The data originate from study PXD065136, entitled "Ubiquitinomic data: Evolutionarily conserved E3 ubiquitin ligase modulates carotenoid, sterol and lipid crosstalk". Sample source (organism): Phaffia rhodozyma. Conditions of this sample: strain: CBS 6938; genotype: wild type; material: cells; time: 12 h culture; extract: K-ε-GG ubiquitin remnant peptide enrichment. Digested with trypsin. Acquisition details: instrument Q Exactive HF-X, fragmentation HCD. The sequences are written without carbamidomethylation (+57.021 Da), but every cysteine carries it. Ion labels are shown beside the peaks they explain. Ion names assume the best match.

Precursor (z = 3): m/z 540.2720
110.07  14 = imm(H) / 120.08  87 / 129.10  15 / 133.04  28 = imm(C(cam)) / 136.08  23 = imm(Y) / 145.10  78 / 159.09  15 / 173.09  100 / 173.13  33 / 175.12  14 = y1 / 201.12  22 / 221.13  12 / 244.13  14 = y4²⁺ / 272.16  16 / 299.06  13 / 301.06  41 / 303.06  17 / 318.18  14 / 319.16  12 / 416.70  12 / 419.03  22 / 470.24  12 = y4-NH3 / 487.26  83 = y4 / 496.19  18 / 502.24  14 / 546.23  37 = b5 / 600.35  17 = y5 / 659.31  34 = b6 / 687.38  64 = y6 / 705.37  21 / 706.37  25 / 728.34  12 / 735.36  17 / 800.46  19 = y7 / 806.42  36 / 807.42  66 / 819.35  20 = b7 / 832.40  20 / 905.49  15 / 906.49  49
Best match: HTSGYICISLPQSR
Posterior probability: 99%
Elemental formula: C69H111N21O22S; Calculated mass: 1617.7933 Da; Error: +0.5 ppm; Intensity explained: 32%; Cleavages seen: 7 of 13; Protein: 3,4-dihydroxy-2-butanone 4-phosphate synthase (A0A0F7SWT6); Organism: Phaffia rhodozyma